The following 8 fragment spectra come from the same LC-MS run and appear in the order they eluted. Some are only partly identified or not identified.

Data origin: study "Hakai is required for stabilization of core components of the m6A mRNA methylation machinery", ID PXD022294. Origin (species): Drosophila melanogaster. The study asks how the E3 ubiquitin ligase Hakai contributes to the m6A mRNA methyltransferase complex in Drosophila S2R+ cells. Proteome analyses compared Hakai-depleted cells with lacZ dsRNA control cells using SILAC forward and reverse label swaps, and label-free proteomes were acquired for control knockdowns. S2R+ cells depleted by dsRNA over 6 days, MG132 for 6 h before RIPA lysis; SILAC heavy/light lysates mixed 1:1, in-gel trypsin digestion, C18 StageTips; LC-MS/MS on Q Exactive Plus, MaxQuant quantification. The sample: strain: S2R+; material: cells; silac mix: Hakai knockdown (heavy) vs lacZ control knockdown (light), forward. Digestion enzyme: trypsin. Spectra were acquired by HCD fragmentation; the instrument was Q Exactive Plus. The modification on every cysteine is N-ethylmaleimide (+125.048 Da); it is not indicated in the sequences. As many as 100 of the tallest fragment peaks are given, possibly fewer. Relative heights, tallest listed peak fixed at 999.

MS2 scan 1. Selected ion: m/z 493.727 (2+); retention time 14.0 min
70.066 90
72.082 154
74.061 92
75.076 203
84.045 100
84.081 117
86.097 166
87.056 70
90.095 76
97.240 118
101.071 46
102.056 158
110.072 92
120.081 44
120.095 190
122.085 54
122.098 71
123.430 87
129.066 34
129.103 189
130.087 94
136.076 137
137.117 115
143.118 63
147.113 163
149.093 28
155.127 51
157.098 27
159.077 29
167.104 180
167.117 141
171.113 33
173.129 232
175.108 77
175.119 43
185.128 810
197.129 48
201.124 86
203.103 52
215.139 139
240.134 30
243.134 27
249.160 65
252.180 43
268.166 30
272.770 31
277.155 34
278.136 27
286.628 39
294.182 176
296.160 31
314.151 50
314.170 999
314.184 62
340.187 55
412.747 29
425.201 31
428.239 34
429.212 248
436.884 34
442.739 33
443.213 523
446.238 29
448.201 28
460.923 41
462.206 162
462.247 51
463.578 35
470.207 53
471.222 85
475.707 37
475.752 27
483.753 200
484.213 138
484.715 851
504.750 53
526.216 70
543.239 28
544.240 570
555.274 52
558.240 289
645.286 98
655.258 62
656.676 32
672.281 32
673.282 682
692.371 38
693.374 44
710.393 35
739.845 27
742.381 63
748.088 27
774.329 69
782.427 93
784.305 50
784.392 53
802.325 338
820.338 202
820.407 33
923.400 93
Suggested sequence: R(+10)FDDEER(+10)
Probability: 99%
Other candidates: nothing close
Modifications: a heavy SILAC label on R1 and a heavy SILAC label on R7 | Intensity explained: 44% | Bond coverage: 6 of 6 | Protein match: V-type proton ATPase catalytic subunit A isoform 2 (Vha68-2, Q27331) | Protein positions: 6-12
Peak assignments: 84.045: imm(E-H2O) | 102.056: imm(E) | 120.081: imm(F) | 167.117: y(1)-H2O | 185.128: y(1) | 296.160: y(2)-H2O | 314.170: y(2) | 314.184: b(2) | 425.201: y(3)-H2O | 429.212: b(3) | 443.213: y(3) | 544.240: b(4) | 558.240: y(4) | 645.286: a(5) | 673.282: b(5) | 774.329: a(6) | 802.325: b(6) | 820.338: y(6)

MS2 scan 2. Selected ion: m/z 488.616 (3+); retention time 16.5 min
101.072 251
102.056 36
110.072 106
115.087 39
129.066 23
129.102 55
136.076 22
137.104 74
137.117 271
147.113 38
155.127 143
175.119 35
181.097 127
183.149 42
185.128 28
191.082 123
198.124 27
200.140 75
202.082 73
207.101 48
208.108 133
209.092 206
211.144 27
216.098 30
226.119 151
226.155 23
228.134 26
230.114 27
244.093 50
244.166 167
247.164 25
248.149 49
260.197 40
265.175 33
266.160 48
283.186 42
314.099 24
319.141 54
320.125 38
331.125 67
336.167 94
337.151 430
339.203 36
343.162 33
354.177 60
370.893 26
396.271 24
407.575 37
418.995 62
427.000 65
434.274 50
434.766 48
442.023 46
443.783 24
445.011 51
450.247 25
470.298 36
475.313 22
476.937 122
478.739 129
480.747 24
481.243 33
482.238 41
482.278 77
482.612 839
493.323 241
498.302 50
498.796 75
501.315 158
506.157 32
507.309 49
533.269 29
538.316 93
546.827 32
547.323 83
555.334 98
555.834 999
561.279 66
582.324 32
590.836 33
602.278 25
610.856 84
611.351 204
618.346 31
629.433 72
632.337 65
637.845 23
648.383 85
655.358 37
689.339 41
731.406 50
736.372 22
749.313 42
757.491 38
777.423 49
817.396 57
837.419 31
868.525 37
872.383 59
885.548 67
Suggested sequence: QPQPQQQK(+8)PLQK(+8)
Probability: 99%
Other candidates: nothing close
Modifications: a heavy SILAC label on K8 and a heavy SILAC label on K12 | Intensity explained: 60% | Bond coverage: 10 of 11 | Protein match: 5' nucleotidase B, isoform E (Nt5b, Q9VWV4) | Protein positions: 11-22
Peak assignments: 101.072: a(1) | 137.117: y(1)-H2O | 155.127: y(1) | 183.149: internal PL-CO | 198.124: a(2) | 208.108: b(2)-H2O | 209.092: b(2)-NH3 | 211.144: internal PL | 226.119: b(2) | 247.164: y(4)^2+ | 265.175: y(2)-H2O | 266.160: y(2)-NH3 | 283.186: y(2) | 336.167: b(3)-H2O | 337.151: b(3)-NH3 | 339.203: internal PLQ | 354.177: b(3) | 370.893: y(9)^3+ | 396.271: y(3) | 434.766: y(7)-NH3^2+ | 475.313: y(4)-H2O | 482.238: internal QPQQ | 482.612: p-H2O^3+ | 493.323: y(4) | 498.796: y(8)-NH3^2+ | 507.309: y(8)^2+ | 547.323: y(9)-NH3^2+ | 555.834: y(9)^2+ | 561.279: b(5)-H2O | 582.324: b(10)-H2O^2+ | 611.351: y(10)-NH3^2+ | 618.346: internal PQQQK(+8) | 629.433: y(5) | 655.358: b(11)^2+ | 689.339: b(6)-H2O | 757.491: y(6) | 817.396: b(7)-H2O | 868.525: y(7)-NH3 | 885.548: y(7)

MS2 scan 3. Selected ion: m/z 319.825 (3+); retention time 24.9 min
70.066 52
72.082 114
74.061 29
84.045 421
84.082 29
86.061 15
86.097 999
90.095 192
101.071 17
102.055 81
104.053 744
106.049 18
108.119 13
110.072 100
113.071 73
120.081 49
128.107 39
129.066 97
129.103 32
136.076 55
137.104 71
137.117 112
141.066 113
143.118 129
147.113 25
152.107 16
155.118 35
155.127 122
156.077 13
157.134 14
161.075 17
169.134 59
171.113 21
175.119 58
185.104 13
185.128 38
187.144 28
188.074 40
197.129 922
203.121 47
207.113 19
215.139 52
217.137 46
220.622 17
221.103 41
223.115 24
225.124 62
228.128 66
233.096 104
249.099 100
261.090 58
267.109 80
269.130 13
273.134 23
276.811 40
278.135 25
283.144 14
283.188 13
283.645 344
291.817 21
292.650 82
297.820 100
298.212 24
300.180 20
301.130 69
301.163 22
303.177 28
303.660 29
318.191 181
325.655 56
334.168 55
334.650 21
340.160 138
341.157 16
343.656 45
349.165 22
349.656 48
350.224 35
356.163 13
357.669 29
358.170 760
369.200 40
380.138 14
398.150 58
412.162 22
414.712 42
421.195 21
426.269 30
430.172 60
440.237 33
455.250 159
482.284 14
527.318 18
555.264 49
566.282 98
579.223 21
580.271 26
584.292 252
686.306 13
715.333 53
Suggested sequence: ELMEHYK(+8)
Probability: 99%
Other candidates: nothing close
Modifications: a heavy SILAC label on K7 | Intensity explained: 61% | Bond coverage: 6 of 6 | Protein match: protein-serine/threonine phosphatase (PpD3, Q9VH81) | Protein positions: 215-221
Peak assignments: 84.045: imm(E-H2O) | 86.097: imm(L/I) | 102.055: a(1) | 104.053: imm(M) | 110.072: imm(H) | 136.076: imm(Y) | 137.117: y(1)-H2O | 155.127: y(1) | 215.139: a(2) | 225.124: b(2)-H2O | 228.128: y(3)^2+ | 233.096: internal ME-CO | 249.099: internal EH-H2O | 261.090: internal ME | 267.109: internal EH | 273.134: internal HY-CO | 276.811: y(6)^3+ | 283.645: y(4)-H2O^2+ | 292.650: y(4)^2+ | 300.180: y(2)-H2O | 301.130: internal HY | 301.163: y(2)-NH3 | 318.191: y(2) | 349.165: y(5)-H2O^2+ | 349.656: y(5)-NH3^2+ | 356.163: b(3)-H2O | 358.170: y(5)^2+ | 380.138: internal MEH-H2O | 398.150: internal MEH | 412.162: internal EHY-H2O | 414.712: y(6)^2+ | 430.172: internal EHY | 455.250: y(3) | 566.282: y(4)-H2O | 584.292: y(4) | 715.333: y(5)

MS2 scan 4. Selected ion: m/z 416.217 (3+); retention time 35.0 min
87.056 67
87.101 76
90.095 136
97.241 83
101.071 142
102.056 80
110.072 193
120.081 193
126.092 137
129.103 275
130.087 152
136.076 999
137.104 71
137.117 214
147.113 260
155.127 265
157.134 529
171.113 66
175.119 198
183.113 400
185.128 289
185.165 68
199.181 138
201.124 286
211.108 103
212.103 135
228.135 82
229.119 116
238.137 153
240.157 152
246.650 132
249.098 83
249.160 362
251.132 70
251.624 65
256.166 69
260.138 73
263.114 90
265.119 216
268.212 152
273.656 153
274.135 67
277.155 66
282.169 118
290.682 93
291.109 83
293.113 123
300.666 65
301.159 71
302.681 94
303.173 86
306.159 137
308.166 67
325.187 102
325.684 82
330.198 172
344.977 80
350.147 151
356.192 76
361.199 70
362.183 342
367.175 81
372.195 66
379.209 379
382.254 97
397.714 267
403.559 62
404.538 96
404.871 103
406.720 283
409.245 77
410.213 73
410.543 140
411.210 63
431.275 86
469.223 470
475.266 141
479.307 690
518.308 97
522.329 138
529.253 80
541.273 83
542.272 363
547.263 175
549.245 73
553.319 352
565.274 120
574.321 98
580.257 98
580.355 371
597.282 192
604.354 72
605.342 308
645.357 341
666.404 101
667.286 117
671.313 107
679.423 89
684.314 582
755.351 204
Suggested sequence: (ac)-KAHLASQYMR
Probability: 85%
Other candidates: nothing close
Modifications: acetylation on the N-terminus | Intensity explained: 30% | Bond coverage: 8 of 9 | Protein match: Polyadenylate-binding protein (pAbp, P21187) | Protein positions: 369-378
Peak assignments: 101.071: imm(Q) | 110.072: imm(H) | 136.076: imm(Y) | 171.113: b(1) | 175.119: y(1) | 238.137: b(4)-NH3^2+ | 246.650: b(4)^2+ | 273.656: b(5)-NH3^2+ | 282.169: b(5)^2+ | 306.159: y(2) | 325.684: b(6)^2+ | 361.199: b(3)-H2O | 362.183: b(3)-NH3 | 379.209: b(3) | 410.213: p-H2O^3+ | 410.543: p-NH3^3+ | 469.223: y(3) | 475.266: b(4)-NH3 | 580.257: y(4)-NH3 | 597.282: y(4) | 667.286: y(5)-NH3 | 684.314: y(5) | 755.351: y(6)

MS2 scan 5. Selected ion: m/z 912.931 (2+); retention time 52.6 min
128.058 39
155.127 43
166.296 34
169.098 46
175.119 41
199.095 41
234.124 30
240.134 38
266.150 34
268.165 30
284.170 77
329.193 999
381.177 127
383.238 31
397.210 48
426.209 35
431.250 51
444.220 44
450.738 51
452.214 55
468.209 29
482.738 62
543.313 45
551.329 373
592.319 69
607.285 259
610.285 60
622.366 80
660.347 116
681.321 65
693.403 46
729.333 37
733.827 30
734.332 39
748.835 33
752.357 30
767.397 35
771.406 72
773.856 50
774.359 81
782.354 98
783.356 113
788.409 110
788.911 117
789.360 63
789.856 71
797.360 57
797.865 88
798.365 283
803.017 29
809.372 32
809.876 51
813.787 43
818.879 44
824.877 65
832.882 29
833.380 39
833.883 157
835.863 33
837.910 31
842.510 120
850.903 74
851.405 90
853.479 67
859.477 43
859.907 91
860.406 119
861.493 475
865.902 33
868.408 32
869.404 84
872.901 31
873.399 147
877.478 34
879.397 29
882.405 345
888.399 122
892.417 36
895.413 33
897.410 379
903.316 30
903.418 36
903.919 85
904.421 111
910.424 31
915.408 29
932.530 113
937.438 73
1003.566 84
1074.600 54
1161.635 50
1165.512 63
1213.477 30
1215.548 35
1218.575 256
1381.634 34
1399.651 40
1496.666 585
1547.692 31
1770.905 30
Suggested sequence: IFRQDEVSQDYN(deam)GPR
Probability: 50%
Other candidates: nothing close
Peak assignments: 175.119: y(1) | 329.193: y(3) | 426.209: y(4)-H2O | 444.220: y(4) | 607.285: y(5) | 660.347: b(5) | 748.835: b(12)^2+ | 903.919: p-H2O^2+ | 904.421: p-NH3^2+ | 1165.512: y(10) | 1218.575: b(10) | 1381.634: b(11) | 1496.666: b(12)

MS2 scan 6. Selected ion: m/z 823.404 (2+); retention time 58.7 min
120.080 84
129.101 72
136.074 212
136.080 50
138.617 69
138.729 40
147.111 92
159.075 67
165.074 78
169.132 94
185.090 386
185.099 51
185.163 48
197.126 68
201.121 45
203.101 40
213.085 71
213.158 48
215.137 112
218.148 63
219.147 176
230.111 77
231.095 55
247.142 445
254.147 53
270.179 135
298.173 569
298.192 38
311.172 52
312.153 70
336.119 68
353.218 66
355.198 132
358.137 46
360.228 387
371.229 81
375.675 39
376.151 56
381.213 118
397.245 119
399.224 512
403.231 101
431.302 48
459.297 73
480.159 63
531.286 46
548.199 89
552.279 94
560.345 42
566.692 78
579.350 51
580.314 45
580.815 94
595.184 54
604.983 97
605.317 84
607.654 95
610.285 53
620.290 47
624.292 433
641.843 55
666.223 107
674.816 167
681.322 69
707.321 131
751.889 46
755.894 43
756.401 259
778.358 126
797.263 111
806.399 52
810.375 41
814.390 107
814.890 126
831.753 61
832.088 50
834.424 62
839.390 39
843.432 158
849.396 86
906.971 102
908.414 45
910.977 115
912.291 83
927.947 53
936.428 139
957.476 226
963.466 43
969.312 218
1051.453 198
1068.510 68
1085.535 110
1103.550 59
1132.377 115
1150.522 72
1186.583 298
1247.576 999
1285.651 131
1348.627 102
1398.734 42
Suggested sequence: (+26)-TGLTPVDSAASTDEQK
Probability: 85%
Other candidates: nothing close
Modifications: an acetaldehyde adduct on the N-terminus | Intensity explained: 40% | Bond coverage: 11 of 15 | Protein match: GH11341p (Rpn5, Q9V3Z4) | Protein positions: 257-272
Peak assignments: 129.101: y(1)-H2O | 147.111: y(1) | 185.090: b(2) | 270.179: a(3) | 298.173: b(3) | 371.229: a(4) | 381.213: b(4)-H2O | 399.224: b(4) | 620.290: y(5) | 624.292: y(12)^2+ | 674.816: y(13)^2+ | 707.321: y(6) | 778.358: y(7) | 814.390: p-H2O^2+ | 814.890: p-NH3^2+ | 849.396: y(8) | 936.428: y(9) | 1051.453: y(10) | 1150.522: y(11) | 1247.576: y(12) | 1348.627: y(13)

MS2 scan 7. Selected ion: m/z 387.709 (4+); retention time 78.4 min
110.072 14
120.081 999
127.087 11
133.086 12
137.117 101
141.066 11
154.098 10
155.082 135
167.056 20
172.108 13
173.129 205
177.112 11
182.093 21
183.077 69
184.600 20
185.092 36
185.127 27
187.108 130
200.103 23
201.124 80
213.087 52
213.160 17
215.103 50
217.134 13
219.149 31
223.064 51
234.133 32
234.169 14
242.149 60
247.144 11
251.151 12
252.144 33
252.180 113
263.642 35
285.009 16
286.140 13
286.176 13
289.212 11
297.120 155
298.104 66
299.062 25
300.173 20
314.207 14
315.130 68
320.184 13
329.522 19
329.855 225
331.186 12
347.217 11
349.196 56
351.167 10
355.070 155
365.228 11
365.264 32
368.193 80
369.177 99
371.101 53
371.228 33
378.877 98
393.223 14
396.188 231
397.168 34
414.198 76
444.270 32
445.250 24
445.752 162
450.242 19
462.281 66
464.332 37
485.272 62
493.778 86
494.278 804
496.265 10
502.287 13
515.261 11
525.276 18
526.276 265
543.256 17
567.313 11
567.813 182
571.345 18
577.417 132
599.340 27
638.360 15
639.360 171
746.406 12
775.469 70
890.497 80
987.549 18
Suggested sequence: QADVFPDK(+8)LHFGR(+10)
Probability: 99%
Other candidates: nothing close
Modifications: a heavy SILAC label on K8 and a heavy SILAC label on R13 | Intensity explained: 71% | Bond coverage: 10 of 12 | Protein match: Probable methylcrotonoyl-CoA carboxylase beta chain, mitochondrial (Mccc2, Q9V9A7) | Protein positions: 180-192
Peak assignments: 110.072: imm(H) | 120.081: imm(F) | 172.108: a(2) | 182.093: b(2)-H2O | 183.077: b(2)-NH3 | 185.092: internal PD-CO | 185.127: y(1) | 187.108: internal DV-CO | 200.103: b(2) | 213.087: internal PD | 215.103: internal DV | 219.149: internal VF-CO | 242.149: y(2) | 247.144: internal VF | 251.151: internal LH | 252.144: internal DK(+8) | 263.642: y(4)^2+ | 286.140: internal ADV | 297.120: b(3)-H2O | 298.104: b(3)-NH3 | 315.130: b(3) | 320.184: y(5)^2+ | 329.855: y(8)^3+ | 349.196: internal PDK(+8) | 365.228: internal DK(+8)L | 378.877: y(9)^3+ | 396.188: b(4)-H2O | 397.168: b(4)-NH3 | 414.198: b(4) | 445.752: y(7)^2+ | 450.242: y(11)^3+ | 462.281: internal PDK(+8)L | 485.272: y(8)-H2O^2+ | 494.278: y(8)^2+ | 496.265: internal FPDK(+8) | 502.287: internal DK(+8)LH | 526.276: y(4) | 543.256: b(5)-H2O | 567.813: y(9)^2+ | 599.340: internal PDK(+8)LH | 639.360: y(5) | 746.406: internal PDK(+8)LHF | 775.469: y(6) | 890.497: y(7) | 987.549: y(8)

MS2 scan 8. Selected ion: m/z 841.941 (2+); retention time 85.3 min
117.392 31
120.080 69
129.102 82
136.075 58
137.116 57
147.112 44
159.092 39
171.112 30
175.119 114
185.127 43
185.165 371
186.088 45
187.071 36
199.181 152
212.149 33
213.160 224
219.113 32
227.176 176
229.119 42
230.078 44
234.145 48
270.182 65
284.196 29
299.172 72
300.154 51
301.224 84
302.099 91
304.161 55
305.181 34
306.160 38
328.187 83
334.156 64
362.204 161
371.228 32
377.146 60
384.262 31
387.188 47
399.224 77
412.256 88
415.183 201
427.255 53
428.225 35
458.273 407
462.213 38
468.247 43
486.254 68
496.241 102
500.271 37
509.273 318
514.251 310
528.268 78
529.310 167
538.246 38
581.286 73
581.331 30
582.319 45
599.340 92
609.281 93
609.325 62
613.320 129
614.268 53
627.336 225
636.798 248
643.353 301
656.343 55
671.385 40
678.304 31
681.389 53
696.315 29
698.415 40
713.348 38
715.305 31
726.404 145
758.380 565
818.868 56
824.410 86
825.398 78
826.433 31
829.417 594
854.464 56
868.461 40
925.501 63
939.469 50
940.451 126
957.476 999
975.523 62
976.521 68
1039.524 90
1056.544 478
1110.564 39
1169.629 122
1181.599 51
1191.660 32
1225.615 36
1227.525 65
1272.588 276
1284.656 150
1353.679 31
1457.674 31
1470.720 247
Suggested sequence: VIGEDLVQAN(deam)NAPSVR
Probability: 98%
Other candidates: nothing close
Modifications: deamidation on N10 | Intensity explained: 64% | Bond coverage: 12 of 15 | Protein match: Dipeptidase B, isoform A (Dip-B, Q9VFQ9) | Protein positions: 431-446
Peak assignments: 171.112: internal IG | 175.119: y(1) | 185.165: a(2) | 186.088: internal NA | 187.071: internal GE | 213.160: b(2) | 229.119: internal DL | 230.078: internal N(deam)N | 270.182: b(3) | 299.172: internal VQA | 300.154: internal IGE | 302.099: internal GED | 328.187: internal DLV | 371.228: a(4) | 399.224: b(4) | 412.256: internal LVQA | 415.183: internal IGED | 458.273: y(4) | 486.254: a(5) | 496.241: b(5)-H2O | 514.251: b(5) | 529.310: y(5) | 599.340: a(6) | 609.325: b(6)-H2O | 627.336: b(6) | 643.353: y(6) | 726.404: b(7) | 758.380: y(7) | 829.417: y(8) | 854.464: b(8) | 925.501: b(9) | 939.469: y(9)-H2O | 940.451: y(9)-NH3 | 957.476: y(9) | 1039.524: y(10)-NH3 | 1056.544: y(10) | 1169.629: y(11) | 1225.615: b(12) | 1284.656: y(12) | 1470.720: y(14)